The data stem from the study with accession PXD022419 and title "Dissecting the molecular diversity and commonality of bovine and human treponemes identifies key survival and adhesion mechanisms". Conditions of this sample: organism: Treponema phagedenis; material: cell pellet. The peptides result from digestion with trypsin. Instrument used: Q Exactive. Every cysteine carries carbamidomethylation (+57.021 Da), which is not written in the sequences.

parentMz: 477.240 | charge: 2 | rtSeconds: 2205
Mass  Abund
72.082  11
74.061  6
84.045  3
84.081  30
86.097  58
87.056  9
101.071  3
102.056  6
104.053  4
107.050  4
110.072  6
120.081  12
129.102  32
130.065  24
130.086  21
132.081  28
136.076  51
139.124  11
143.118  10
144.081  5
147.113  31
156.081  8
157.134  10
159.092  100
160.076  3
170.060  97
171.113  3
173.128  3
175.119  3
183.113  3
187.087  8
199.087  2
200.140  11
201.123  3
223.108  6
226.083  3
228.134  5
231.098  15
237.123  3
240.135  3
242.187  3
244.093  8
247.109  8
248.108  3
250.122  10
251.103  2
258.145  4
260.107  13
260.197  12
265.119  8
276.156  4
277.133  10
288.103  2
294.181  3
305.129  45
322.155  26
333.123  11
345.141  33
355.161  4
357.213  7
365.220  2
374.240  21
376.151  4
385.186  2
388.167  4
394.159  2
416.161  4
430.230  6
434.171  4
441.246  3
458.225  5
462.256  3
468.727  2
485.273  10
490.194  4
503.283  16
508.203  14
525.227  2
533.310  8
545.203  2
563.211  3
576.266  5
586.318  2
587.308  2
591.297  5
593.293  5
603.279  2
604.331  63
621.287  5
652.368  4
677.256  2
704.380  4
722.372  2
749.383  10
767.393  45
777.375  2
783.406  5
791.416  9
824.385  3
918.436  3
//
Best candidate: WYTENIK - 0.99
Formula: C45H64N10O13; Backbone bonds with an ion: 6 of 6; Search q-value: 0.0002; Precursor neutral mass: 952.465 Da; Residues the ladder does not order: none
Marked peaks:
| m/z | ion |
|---|---|
| 74.06 | immonium T |
| 84.05 | immonium E-H2O |
| 84.08 | immonium K-NH3 |
| 86.10 | immonium L/I |
| 87.06 | immonium N |
| 102.06 | immonium E |
| 129.10 | y1-H2O |
| 130.09 | y1-NH3 |
| 136.08 | immonium Y |
| 147.11 | y1 |
| 159.09 | immonium W |
| 200.14 | internal NI-CO |
| 226.08 | internal EN-H2O |
| 228.13 | internal NI |
| 231.10 | internal TE |
| 237.12 | internal YT-CO |
| 242.19 | y2-H2O |
| 244.09 | internal EN |
| 247.11 | internal YT-H2O |
| 260.20 | y2 |
| 265.12 | internal YT |
| 322.16 | a2 |
| 345.14 | internal TEN |
| 357.21 | y3-NH3 |
| 374.24 | y3 |
| 376.15 | internal YTE-H2O |
| 394.16 | internal YTE |
| 458.23 | internal TENI |
| 468.73 | prec-NH3(2+) |
| 485.27 | y4-H2O |
| 503.28 | y4 |
| 508.20 | internal YTEN |
| 586.32 | y5-H2O |
| 587.31 | y5-NH3 |
| 604.33 | y5 |
| 677.26 | b5-NH3 |
| 749.38 | y6-H2O |
| 767.39 | y6 |